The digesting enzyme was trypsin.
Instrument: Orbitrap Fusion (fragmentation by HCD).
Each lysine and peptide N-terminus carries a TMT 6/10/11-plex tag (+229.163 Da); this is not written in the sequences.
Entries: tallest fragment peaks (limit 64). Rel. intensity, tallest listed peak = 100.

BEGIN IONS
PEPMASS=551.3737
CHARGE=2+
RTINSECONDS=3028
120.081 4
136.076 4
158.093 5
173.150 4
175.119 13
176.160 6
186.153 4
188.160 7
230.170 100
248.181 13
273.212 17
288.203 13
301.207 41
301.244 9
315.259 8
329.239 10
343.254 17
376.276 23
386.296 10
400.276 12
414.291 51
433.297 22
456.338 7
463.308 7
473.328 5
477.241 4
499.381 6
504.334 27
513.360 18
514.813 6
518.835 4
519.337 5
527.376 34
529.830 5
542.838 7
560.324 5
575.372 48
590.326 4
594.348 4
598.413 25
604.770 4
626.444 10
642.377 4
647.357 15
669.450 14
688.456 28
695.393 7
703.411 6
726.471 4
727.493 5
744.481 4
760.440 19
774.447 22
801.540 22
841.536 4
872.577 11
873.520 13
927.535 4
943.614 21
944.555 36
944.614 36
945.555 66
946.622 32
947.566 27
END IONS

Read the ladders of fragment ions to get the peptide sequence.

Precursor: m/z 551.3737; charge: 2+; neutral mass: 1100.733 Da.

y series | from C-terminus | start H2O + H+ (19.018):
y1 376.276: +357.258 = K(+229.16)
y2 433.297: +57.021 = G
y3 504.334: +71.037 = A
y4 575.372: +71.038 = A
y5 688.456: +113.084 = L/I
y6 801.540: +113.084 = L/I
From the final y ion to the whole peptide (MH+): 300.20 = A with the terminal +229.16

In the b series, reading runs from the N-terminus and begins at a proton (1.007):
b1 301.207: +300.200 = A with the terminal +229.16
b2 414.291: +113.084 = L/I
b3 527.376: +113.085 = L/I
b4 598.413: +71.037 = A
b5 669.450: +71.037 = A
b6 726.471: +57.021 = G
From: last b ion; to: whole peptide (MH+ - H2O); difference: 357.26 = K(+229.16)

Sequence matched: ALIAAGK (theoretical mass 1100.732 Da). These steps cannot tell L from I.

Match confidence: 0.99
Labelled peaks:
ion	m/z
y1	376.276
y2	433.297
y3	504.334
y4	575.372
y5	688.456
y6	801.540
b1	301.207
b2	414.291
b3	527.376
b4	598.413
b5	669.450
b6	726.471
a1	273.212
a2	386.296
a3	499.381
tag ion	230.170